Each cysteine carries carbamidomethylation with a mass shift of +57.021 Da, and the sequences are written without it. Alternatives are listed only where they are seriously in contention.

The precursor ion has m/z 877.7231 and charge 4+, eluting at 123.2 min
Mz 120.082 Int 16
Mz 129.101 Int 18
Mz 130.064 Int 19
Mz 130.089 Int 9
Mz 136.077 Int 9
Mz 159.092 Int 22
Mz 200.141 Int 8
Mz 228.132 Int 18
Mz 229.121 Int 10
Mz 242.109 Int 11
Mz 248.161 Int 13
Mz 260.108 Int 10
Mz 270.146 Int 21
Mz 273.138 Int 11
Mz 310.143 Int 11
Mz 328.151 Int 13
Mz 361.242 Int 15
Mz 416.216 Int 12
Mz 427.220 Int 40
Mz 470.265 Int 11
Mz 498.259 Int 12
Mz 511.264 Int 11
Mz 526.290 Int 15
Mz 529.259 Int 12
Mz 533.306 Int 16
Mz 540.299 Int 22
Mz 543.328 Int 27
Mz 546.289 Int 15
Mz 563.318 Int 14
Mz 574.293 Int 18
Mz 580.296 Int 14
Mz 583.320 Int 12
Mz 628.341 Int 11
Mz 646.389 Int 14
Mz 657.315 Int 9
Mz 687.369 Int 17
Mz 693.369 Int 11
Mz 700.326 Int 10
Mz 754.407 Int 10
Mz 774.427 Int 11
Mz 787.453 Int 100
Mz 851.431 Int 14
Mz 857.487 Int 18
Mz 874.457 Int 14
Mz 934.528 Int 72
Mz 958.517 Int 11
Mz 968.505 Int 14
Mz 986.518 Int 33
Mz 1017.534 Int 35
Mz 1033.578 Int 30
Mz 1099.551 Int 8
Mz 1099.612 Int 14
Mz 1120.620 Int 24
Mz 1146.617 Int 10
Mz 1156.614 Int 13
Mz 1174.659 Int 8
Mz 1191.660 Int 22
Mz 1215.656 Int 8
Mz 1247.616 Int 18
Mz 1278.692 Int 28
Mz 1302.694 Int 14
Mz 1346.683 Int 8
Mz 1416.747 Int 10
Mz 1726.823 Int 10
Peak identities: 248.161 (y2 +TK); 361.242 (y3 +I); 787.453 (y7); 934.528 (y8 +F); 1033.578 (y9 +V); 1120.620 (y10 +S); 1191.660 (y11 +A); 1278.692 (y12 +S); 986.518 (b10); 1156.614 (b12 +AV); 129.101 (y1-H2O); 1302.694 (y24-NH3++); 270.146 (b3-H2O); 498.259 (b5-NH3); 754.407 (b8-H2O); 968.505 (b10-H2O); 958.517 (a10); 200.141 (int(LN-CO)); 228.132 (int(LN)); 328.151 (int(PTE)); 416.216 (int(STLN)); 427.220 (int(PTEV)); 540.299 (int(PTEVI)); 120.082 (immonium F); 159.092 (immonium W)
Sequence: VSTLNISGDVAVKLSGFIQNWSASVFPTEVITK (confidence 90%)
Modifications: none
Formula: C160H255N39O49
Error: -0.8 ppm
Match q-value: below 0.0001
Protein: Uncharacterized protein lgals4 isoform X12 (lgals4, A0A9Q9Z2B5)
Location: 1356-1388
Precursor neutral mass: 3506.863 Da
Order not fixed by the main ion series: V1-V10, A11-V12, K13-W21, P27-V30, T32-K33

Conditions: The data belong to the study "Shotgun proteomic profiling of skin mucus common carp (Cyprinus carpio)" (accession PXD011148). Sample from Cyprinus carpio. Experimental condition: material: skin mucus; treatment: Ichthyophthirius multifiliis exposure by cohabitation; time: 9 days post-exposure; group: exposed 9 days. For digestion, trypsin was used. Which instrument? TripleTOF 5600.